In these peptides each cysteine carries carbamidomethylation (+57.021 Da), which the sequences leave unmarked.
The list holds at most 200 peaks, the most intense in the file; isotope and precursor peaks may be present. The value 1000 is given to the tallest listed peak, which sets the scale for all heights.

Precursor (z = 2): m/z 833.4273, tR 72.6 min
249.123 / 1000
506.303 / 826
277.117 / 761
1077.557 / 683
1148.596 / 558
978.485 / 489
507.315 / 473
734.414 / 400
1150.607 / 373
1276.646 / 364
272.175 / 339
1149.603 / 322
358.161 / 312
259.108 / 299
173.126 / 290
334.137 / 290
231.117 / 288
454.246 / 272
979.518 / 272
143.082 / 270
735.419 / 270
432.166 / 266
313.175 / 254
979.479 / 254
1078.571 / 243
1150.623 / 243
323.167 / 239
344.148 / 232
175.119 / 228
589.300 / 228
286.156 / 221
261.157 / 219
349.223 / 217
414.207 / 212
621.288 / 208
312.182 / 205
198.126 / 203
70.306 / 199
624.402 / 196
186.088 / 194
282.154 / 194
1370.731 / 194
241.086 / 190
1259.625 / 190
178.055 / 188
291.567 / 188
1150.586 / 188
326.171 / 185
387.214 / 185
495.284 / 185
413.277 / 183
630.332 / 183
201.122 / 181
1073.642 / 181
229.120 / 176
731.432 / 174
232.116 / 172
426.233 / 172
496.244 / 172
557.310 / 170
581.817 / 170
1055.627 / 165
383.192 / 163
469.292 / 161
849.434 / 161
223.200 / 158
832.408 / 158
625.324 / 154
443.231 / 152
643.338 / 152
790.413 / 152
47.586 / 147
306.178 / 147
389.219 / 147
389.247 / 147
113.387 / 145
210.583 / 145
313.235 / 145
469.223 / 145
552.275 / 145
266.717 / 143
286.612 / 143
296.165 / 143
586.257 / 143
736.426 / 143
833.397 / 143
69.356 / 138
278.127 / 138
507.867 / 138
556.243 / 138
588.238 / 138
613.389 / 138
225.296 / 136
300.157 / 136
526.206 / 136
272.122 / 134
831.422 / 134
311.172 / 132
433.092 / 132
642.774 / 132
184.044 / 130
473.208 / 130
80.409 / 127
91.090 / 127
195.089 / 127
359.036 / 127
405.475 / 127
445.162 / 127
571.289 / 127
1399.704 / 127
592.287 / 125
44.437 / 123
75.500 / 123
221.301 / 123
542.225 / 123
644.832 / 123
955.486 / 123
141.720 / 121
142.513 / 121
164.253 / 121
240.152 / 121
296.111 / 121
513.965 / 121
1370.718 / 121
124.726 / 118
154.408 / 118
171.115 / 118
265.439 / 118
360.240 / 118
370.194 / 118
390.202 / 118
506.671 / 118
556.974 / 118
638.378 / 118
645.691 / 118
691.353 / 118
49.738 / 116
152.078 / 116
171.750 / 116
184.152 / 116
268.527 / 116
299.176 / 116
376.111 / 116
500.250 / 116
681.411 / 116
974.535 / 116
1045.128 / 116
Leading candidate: EFIQAVEDLDFALR, probability 99%
PTMs: none; Chemical formula: C76H116N18O24; Mass error: -0.6 ppm; Backbone bonds with an ion: 9 of 13; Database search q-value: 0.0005; From protein: Oxygen-evolving enhancer protein 3, chloroplastic (PSBQ, P12852); Taxon: Chlamydomonas reinhardtii
Peak labels:
* 175.119 = y_1
* 249.123 = a_2
* 259.108 = b_2-H2O
* 277.117 = b_2
* 334.137 = internal DFA
* 358.161 = internal EDL
* 389.219 = internal FIQ
* 390.202 = b_3
* 500.250 = b_4-H2O
* 506.303 = y_4
* 571.289 = b_5-H2O
* 589.300 = b_5
* 734.414 = y_6
* 735.419 = y_6 isotope
* 736.426 = y_6 2nd isotope
* 831.422 = y_7-H2O
* 849.434 = y_7
* 978.485 = y_8
* 1077.557 = y_9
* 1148.596 = y_10
* 1149.603 = y_10 isotope
* 1150.607 = y_10 2nd isotope
* 1259.625 = y_11-NH3
* 1276.646 = y_11

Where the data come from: Sample: Chlamydomonas reinhardtii. The study examines how the green alga Chlamydomonas reinhardtii adapts to moderate salt stress, which raises neutral lipid content without slowing growth. Exponential-phase cultures were given 0.1 M NaCl or plain TAP medium for 24 hours, and the nuclear proteome was compared in three biological replicates per condition. The sample: strain: CC-503 cw92 mt+; material: cells; extract: nuclear proteins; medium: TAP medium; time: 24 h. Proteins were digested with trypsin. MS used: maXis.